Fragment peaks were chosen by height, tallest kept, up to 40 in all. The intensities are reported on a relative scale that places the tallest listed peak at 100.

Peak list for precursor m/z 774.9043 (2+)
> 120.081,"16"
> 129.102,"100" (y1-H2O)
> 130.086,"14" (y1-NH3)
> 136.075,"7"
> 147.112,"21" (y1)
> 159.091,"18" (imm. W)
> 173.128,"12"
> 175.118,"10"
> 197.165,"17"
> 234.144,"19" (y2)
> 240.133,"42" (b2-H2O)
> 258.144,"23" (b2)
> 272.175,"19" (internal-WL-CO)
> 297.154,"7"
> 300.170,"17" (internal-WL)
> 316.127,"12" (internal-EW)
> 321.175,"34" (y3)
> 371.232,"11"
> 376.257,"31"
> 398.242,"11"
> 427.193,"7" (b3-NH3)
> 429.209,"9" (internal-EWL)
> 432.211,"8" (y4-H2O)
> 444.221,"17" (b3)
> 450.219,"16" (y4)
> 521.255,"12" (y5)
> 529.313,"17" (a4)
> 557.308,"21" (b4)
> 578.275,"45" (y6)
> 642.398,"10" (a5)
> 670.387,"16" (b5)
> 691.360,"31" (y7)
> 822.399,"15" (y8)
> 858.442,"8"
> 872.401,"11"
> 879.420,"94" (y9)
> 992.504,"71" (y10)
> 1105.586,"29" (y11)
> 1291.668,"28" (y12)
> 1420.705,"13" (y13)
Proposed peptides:
- KEWLLGMLGAESSK 99%
Modified residues: none
Molecular formula: C69H113N17O21S
Monoisotopic mass: 1547.8018 Da
Mass error: -5.0 ppm
Explained intensity: 85%
Cleavages seen: 13 of 13
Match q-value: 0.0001
Organism: Mus musculus
Order not fixed by the main ion series: none

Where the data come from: The origin of the sample is Mus musculus. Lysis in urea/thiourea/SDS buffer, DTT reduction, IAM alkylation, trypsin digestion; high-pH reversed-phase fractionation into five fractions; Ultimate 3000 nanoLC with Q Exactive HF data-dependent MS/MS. Conditions of this sample: material: male germ cells; fraction: fraction 5. Digestion enzyme: trypsin. How were the spectra acquired? On Q Exactive HF, using HCD.